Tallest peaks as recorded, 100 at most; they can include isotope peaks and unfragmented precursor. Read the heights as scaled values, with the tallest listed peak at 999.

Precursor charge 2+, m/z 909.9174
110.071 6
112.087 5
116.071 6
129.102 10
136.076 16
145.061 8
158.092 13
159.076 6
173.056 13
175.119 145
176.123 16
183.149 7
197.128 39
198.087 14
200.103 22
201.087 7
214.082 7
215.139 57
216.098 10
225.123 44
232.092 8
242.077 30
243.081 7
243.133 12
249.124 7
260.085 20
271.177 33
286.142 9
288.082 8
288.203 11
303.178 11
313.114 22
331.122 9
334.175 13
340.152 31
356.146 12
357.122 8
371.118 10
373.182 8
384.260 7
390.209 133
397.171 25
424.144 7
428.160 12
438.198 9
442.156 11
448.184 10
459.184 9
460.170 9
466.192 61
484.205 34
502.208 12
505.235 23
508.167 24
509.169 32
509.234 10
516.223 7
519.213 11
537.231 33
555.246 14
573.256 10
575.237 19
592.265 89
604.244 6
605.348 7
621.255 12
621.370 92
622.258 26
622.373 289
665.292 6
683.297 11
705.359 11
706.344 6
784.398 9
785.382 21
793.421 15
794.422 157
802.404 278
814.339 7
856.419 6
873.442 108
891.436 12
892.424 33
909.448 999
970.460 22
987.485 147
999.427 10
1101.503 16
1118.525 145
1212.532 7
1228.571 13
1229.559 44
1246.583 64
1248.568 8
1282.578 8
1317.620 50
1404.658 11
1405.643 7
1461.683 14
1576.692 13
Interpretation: ELDGSAQMNAPISDSQR [0.99]
Calculated mass: 1817.8214 Da; Error: -0.6 ppm; Bond coverage: 15 of 16; Neutral mass: 1817.820 Da
Fragment matches:
mz,ion
112.087,imm. R-NH3
145.061,internal-GS
158.092,y1-NH3
159.076,internal-SA
173.056,internal-DG
175.119,y1
176.123,y1+i
198.087,internal-SQ-H2O
200.103,internal-AQ
215.139,a2
216.098,internal-SQ
225.123,b2-H2O
243.133,b2
303.178,y2
313.114,internal-DSQ-H2O
331.122,internal-DSQ
340.152,b3-H2O
373.182,y3-NH3
390.209,y3
397.171,b4-H2O
484.205,b5-H2O
505.235,y4
555.246,b6-H2O
573.256,b6
575.237,y5-NH3
592.265,y5
683.297,b7-H2O
705.359,y6
784.398,y7-H2O
785.382,y7-NH3
802.404,y7
814.339,b8-H2O
856.419,y8-NH3
873.442,y8
970.460,y9-NH3
987.485,y9
999.427,b10-H2O
1101.503,y10-NH3
1118.525,y10
1228.571,y11-H2O
1229.559,y11-NH3
1246.583,y11
1317.620,y12
1404.658,y13
1461.683,y14
1576.692,y15

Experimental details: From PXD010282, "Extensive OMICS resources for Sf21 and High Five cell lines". Species in the dataset: Spodoptera frugiperda and Trichoplusia ni. Sample details: strain: Sf21; material: cells; extract: tryptic peptides, high pH reversed-phase prefractionated; method: MaxQuant Andromeda peak list, HCD FTMS. Protein cleavage by trypsin. Peaks come from MaxQuant's processed lists, in which most multiply charged fragments are given as 1+.